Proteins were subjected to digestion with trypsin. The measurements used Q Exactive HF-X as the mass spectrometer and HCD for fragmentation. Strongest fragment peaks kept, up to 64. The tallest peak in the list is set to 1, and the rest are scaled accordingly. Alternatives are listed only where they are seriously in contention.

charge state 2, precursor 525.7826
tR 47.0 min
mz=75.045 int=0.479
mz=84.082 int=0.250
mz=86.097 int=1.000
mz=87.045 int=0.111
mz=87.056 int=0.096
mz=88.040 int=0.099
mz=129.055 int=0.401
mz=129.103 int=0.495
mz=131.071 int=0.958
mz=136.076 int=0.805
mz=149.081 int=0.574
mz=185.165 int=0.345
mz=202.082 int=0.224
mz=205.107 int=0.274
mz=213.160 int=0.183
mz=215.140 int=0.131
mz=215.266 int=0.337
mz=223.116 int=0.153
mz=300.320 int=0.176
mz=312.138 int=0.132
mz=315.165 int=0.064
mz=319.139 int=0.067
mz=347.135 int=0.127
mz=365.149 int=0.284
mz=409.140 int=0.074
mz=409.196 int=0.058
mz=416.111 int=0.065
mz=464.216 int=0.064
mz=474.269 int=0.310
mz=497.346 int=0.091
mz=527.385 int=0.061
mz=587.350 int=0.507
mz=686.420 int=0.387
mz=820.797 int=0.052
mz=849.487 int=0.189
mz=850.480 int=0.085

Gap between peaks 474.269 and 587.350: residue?
The spacing of 113.081 matches leucine or isoleucine (L/I), whose residue mass is 113.084.

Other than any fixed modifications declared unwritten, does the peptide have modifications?
No modifications to list.

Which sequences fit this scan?
NSYVIGLER
Confidence in the match: almost certain, 99%

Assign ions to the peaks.
86.097 immonium L/I; 136.076 immonium Y; 587.350 y5; 686.420 y6; 185.165 int(VI-CO); 474.269 y4; 365.149 b3; 202.082 b2; 849.487 y7; 213.160 int(VI); 347.135 b3-H2O; 87.056 a1; 464.216 b4

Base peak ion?
m/z 86.097 is assigned as immonium L/I, that is, the immonium ion of leucine or isoleucine.